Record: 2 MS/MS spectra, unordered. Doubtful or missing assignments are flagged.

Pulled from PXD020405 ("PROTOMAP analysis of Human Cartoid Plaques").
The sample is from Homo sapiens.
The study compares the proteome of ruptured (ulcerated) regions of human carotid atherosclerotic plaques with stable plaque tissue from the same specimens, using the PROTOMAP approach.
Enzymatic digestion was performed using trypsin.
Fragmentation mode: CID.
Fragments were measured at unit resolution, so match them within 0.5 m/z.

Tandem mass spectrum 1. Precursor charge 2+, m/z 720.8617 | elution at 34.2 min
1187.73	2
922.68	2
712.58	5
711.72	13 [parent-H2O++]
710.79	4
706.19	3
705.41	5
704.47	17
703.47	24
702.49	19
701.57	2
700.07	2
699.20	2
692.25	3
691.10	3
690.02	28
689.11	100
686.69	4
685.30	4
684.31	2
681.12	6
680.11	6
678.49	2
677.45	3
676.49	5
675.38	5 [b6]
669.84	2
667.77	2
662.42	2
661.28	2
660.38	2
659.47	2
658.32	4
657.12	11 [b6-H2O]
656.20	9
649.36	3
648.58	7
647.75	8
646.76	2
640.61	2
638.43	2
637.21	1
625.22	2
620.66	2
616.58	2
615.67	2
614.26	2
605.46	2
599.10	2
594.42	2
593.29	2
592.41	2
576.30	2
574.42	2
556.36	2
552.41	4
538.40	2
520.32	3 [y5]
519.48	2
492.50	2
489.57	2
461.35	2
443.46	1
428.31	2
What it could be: {"PRHQGVM(+15.99)VGMGQK": "55%"}

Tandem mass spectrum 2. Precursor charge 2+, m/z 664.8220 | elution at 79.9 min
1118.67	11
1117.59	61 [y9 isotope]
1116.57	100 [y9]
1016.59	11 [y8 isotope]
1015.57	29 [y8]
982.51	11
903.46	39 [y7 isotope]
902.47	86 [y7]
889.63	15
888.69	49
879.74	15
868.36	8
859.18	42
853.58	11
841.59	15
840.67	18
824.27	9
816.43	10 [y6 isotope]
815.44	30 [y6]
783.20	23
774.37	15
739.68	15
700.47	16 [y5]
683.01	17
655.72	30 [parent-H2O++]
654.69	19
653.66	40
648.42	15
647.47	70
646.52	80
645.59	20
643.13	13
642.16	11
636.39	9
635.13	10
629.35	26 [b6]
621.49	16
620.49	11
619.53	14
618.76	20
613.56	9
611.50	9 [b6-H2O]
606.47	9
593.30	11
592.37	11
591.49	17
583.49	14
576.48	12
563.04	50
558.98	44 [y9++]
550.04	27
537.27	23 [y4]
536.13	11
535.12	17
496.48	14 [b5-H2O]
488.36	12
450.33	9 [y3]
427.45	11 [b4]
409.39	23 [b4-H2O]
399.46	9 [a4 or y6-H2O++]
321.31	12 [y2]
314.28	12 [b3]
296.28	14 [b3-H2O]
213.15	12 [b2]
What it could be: {"VITISDYSEC(+71.04)K": "75%"}